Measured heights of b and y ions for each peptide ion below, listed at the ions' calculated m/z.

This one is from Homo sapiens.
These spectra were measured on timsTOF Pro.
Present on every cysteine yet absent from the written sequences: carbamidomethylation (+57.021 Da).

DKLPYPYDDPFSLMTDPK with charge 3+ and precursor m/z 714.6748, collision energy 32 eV
244.166, 56 "y_2"
357.213, 63 "b_3"
454.266, 76 "b_4"
460.240, 44 "y_4"
469.736, 62 "y_8^2"
518.263, 61 "y_9^2"
554.253, 50 "b_9^2"
591.281, 65 "y_5"
602.780, 56 "b_10^2"
617.329, 100 "b_5"
704.365, 51 "y_6"
714.382, 42 "b_6"
763.348, 45 "y_13^2"
776.372, 54 "b_13^2"
791.397, 33 "y_7"
844.879, 27 "y_14^2"
877.445, 38 "b_7"
938.465, 66 "y_8"
949.948, 44 "y_16^2"
992.472, 54 "b_8"
1035.518, 37 "y_9"
1107.499, 44 "b_9"
1150.545, 27 "y_10"
1204.552, 29 "b_10"
1265.572, 40 "y_11"

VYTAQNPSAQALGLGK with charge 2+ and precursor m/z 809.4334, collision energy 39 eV
263.139, 55 "b_2"
317.218, 48 "y_3"
364.187, 38 "b_3"
374.240, 70 "y_4"
435.224, 49 "b_4"
487.324, 34 "y_5"
558.361, 56 "y_6"
563.282, 30 "b_5"
677.325, 33 "b_6"
686.420, 33 "y_7"
757.457, 26 "y_8"
844.489, 29 "y_9"
861.410, 38 "b_8"
932.447, 36 "b_9"
941.541, 100 "y_10"
1055.584, 33 "y_11"
1060.506, 19 "b_10"
1183.643, 29 "y_12"
1254.680, 30 "y_13"
1301.648, 29 "b_13"
1355.728, 11 "y_14"

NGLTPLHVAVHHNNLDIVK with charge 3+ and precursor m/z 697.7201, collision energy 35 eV
246.181, 34 "y_2"
285.156, 46 "b_3"
359.265, 46 "y_3"
386.203, 39 "b_4"
476.764, 100 "y_8^2"
483.256, 44 "b_5"
545.294, 63 "y_9^2"
638.849, 45 "b_12^2"
679.881, 41 "y_12^2"
695.871, 8 "b_13^2"
701.419, 16 "y_6"
733.399, 33 "b_7"
748.410, 41 "y_13^2"
752.892, 25 "b_14^2"
804.952, 52 "y_14^2"
815.462, 43 "y_7"
832.468, 14 "b_8"
853.478, 34 "y_15^2"
866.948, 58 "b_16^2"
904.002, 58 "y_16^2"
923.490, 37 "b_17^2"
952.521, 28 "y_8"
1358.754, 24 "y_12"

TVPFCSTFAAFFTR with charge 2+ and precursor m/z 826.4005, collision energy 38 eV
423.235, 45 "y_3"
570.303, 41 "y_4"
605.275, 100 "b_5"
641.341, 13 "y_5"
712.378, 28 "y_6"
793.355, 57 "b_7"
859.446, 42 "y_7"
960.494, 47 "y_8"
1047.526, 44 "y_9"
1207.556, 23 "y_10"
1354.625, 62 "y_11"
1451.678, 45 "y_12"

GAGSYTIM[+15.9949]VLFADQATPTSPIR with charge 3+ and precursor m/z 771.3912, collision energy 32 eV
273.119, 100 "b_4"
335.698, 88 "y_6^2"
650.314, 91 "b_7"
670.388, 73 "y_6"
771.436, 88 "y_7"
797.350, 50 "b_8"
842.473, 50 "y_8"
896.418, 74 "b_9"
1156.571, 50 "b_11"

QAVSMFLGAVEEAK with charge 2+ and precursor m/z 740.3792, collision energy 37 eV
200.103, 37 "b_2"
218.150, 36 "y_2"
299.171, 38 "b_3"
347.193, 29 "y_3"
386.203, 21 "b_4"
476.235, 38 "y_4"
517.244, 32 "b_5"
575.304, 37 "y_5"
646.341, 56 "y_6"
664.312, 38 "b_6"
703.362, 83 "y_7"
777.396, 7 "b_7"
816.446, 100 "y_8"
834.418, 24 "b_8"
905.455, 17 "b_9"
963.515, 41 "y_9"
1004.523, 12 "b_10"
1094.555, 49 "y_10"
1181.587, 47 "y_11"
1280.656, 18 "y_12"
1333.646, 12 "b_13"

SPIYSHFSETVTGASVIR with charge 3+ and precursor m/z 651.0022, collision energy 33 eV
352.208, 48 "y_7^2"
387.271, 50 "y_3"
474.303, 29 "y_4"
524.740, 44 "b_9^2"
545.341, 36 "y_5"
575.264, 100 "b_10^2"
602.362, 78 "y_6"
685.330, 44 "b_6"
703.410, 82 "y_7"
745.884, 53 "y_14^2"
802.478, 46 "y_8"
827.415, 33 "y_15^2"
883.957, 35 "y_16^2"
903.526, 31 "y_9"
919.431, 37 "b_8"
932.484, 56 "y_17^2"
1032.568, 28 "y_10"
1048.473, 32 "b_9"
1119.600, 72 "y_11"
1149.521, 31 "b_10"
1248.589, 30 "b_11"
1403.728, 48 "y_13"

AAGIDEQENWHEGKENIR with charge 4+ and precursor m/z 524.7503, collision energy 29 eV
491.757, 59 "y_8^2"
531.289, 100 "y_4"
584.797, 81 "y_9^2"
626.273, 72 "b_11^2"
641.818, 86 "y_10^2"
659.383, 44 "y_5"
706.339, 58 "y_11^2"
716.405, 29 "y_6"
770.369, 59 "y_12^2"
834.890, 61 "y_13^2"
845.448, 52 "y_7"
892.403, 55 "y_14^2"
982.506, 21 "y_8"
1168.586, 50 "y_9"
1282.629, 49 "y_10"

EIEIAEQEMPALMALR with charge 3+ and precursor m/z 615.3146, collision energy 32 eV
485.261, 30 "b_4"
490.281, 65 "y_4"
556.298, 30 "b_5"
603.365, 21 "y_5"
674.402, 33 "y_6"
685.340, 25 "b_6"
771.455, 100 "y_7"
813.399, 33 "b_7"
902.495, 39 "y_8"
942.441, 28 "b_8"
1159.596, 46 "y_10"

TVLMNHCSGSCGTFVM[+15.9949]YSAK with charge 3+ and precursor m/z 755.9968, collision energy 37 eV
305.182, 36 "y_3"
431.212, 60 "y_7^2"
468.245, 13 "y_4"
510.247, 62 "y_9^2"
590.262, 14 "y_10^2"
615.281, 22 "y_5"
624.252, 49 "b_11^2"
633.778, 58 "y_11^2"
696.350, 58 "b_6"
703.286, 61 "b_13^2"
714.349, 100 "y_6"
861.417, 46 "y_7"
911.371, 50 "y_16^2"
943.412, 26 "b_8"
962.465, 25 "y_8"
976.892, 62 "y_17^2"
1000.434, 31 "b_9"
1019.487, 49 "y_9"
1033.434, 47 "y_18^2"
1060.439, 35 "b_19^2"
1087.466, 6 "b_10"
1179.517, 18 "y_10"
1304.518, 35 "b_12"

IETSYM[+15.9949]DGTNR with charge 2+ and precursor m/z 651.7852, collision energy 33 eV
447.231, 82 "y_4"
562.258, 100 "y_5"
709.293, 56 "y_6"
872.357, 55 "y_7"
959.389, 27 "y_8"
1060.436, 47 "y_9"

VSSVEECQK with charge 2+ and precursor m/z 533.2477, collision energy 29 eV
435.202, 38 "y_3"
564.245, 64 "y_4"
693.287, 45 "y_5"
792.356, 100 "y_6"
879.388, 52 "y_7"
966.420, 41 "y_8"

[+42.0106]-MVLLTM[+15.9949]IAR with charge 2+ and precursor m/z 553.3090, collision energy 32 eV
359.240, 20 "y_3"
386.211, 85 "b_3"
499.295, 100 "b_4"
506.276, 34 "y_4"
607.323, 24 "y_5"
720.407, 31 "y_6"
833.491, 27 "y_7"

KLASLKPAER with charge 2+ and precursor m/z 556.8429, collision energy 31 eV
472.251, 100 "y_4"
513.340, 63 "b_5"
600.346, 51 "y_5"
713.430, 37 "y_6"
800.462, 54 "y_7"
871.500, 72 "y_8"
984.584, 34 "y_9"